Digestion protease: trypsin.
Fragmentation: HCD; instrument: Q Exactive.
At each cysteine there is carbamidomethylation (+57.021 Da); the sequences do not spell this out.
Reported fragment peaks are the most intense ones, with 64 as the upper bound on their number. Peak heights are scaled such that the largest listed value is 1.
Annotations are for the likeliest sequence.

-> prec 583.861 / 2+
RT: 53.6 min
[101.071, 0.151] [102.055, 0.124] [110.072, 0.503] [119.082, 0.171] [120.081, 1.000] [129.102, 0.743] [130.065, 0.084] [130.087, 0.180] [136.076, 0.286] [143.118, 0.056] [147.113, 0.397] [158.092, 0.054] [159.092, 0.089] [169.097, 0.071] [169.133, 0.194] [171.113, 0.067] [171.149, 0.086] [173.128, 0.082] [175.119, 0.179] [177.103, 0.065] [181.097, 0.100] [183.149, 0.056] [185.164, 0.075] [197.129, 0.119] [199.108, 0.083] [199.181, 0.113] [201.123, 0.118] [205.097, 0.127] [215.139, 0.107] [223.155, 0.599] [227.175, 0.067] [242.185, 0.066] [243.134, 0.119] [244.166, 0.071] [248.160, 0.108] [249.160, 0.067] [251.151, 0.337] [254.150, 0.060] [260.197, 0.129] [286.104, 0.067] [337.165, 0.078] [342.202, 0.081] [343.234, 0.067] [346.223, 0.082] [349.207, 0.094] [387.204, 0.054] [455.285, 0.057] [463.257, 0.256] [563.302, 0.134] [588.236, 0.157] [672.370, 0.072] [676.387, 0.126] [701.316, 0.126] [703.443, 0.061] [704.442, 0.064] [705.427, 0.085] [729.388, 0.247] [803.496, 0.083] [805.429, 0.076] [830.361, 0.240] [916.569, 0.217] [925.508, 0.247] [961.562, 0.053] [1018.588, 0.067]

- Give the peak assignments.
  y1 +K = 147.113 | y2 +T = 248.160 | y3 +T = 349.207 | y7 = 803.496 | y8 +I = 916.569 | b2 +HI = 251.151 | b6 = 705.427 | y1-H2O = 129.102 | y1-NH3 = 130.087 | b3-H2O = 346.223 | a2 = 223.155 | IID internal = 342.202 | IIID internal = 455.285 | immonium H = 110.072

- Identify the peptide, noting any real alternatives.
    HIIIDILTTK - secure

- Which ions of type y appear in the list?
  y1, y2, y3, y7 and y8.

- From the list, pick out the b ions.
  b2 and b6.

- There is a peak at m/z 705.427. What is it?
  Identity of m/z 705.427: b6 - the first 6 residues (HIIIDI), charge 1+.

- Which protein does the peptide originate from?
  Cytoskeleton-associated protein 2 (Ckap2, Q3V1H1), residues 489 to 498.